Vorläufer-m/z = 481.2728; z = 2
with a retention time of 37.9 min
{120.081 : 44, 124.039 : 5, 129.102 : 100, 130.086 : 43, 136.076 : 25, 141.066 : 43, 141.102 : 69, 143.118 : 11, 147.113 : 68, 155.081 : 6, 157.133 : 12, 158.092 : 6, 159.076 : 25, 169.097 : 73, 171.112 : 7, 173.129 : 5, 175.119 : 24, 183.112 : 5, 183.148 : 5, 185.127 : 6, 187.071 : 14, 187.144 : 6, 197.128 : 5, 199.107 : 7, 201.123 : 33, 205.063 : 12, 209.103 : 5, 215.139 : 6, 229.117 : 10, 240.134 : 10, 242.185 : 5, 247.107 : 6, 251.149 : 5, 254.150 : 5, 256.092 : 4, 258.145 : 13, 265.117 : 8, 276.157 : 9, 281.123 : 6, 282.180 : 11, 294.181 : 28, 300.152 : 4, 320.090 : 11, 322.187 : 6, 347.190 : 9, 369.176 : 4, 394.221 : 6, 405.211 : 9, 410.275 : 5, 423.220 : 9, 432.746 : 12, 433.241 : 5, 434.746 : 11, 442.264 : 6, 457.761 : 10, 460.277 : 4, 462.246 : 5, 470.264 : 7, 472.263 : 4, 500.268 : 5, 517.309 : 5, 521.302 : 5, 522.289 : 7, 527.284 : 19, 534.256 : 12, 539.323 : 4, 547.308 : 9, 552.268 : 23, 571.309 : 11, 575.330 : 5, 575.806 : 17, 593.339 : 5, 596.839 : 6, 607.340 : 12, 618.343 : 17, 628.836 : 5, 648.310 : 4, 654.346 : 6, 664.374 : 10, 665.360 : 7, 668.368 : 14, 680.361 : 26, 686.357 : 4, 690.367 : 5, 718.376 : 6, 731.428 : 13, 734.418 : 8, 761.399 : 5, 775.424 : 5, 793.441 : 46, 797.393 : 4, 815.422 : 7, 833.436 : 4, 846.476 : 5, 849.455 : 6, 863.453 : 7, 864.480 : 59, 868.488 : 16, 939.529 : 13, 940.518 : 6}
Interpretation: PALKEEFK - confident
Modified residues: none | Calculated mass: 960.5280 Da | Precursor mass error: +3.1 ppm | Explained intensity: 55% | Bond coverage: 7 of 7 | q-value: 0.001
Assignments: 129.102 is y1-H2O; 169.097 is b2; 141.102 is a2; 147.113 is y1; 864.480 is y7; 793.441 is y6; 120.081 is immonium F; 130.086 is y1-NH3; 294.181 is y2; 680.361 is y5; 552.268 is y4; 668.368 is b6; 258.145 is internal-KE; 157.133 is internal-AL-CO; 432.746 is y7++; 534.256 is y4-H2O; 282.180 is b3; 240.134 is internal-KE-H2O; 405.211 is y3-H2O; 423.220 is y3; 815.422 is b7; 522.289 is b5-NH3; 442.264 is internal-ALKE; 185.127 is internal-AL; 521.302 is b5-H2O; 846.476 is y7-H2O; 242.185 is internal-LK; 197.128 is b4-NH3++; 775.424 is y6-H2O; 410.275 is b4; 500.268 is internal-LKEE; 539.323 is b5; 472.263 is parent-H2O++

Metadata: Sampled organism(s): Arabidopsis thaliana. The protease here was trypsin. The fragmentation method was HCD, and the measurements were made on Orbitrap Exploris 480.